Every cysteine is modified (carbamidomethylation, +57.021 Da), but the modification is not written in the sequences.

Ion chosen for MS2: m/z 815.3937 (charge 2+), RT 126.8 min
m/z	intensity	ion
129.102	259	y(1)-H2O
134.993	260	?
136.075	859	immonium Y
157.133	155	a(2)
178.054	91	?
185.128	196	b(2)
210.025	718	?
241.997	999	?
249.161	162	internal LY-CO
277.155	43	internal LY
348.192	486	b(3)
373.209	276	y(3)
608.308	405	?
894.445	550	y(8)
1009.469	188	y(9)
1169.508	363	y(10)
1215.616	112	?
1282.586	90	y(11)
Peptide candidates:
1. ALYLCDPVMGHPEK (confidence 0.90)
Mods: only the fixed ones
Theoretical neutral mass: 1628.7691 Da
Error: +2.3 ppm
Cleavages seen: 6 of 13
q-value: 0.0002
Neutral mass: 1628.773 Da

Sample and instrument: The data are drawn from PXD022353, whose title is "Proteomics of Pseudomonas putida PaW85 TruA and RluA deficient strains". Species: Pseudomonas putida KT2440. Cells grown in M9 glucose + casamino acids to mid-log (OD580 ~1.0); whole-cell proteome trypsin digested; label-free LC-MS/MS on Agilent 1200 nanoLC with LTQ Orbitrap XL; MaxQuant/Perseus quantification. Sample details: strain: PaW85 (KT2440 isogenic); material: whole cells; genotype: wild type; medium: M9 glucose + casamino acids; time: mid-log phase. The proteins had been digested by trypsin. Data acquired on LTQ Orbitrap XL.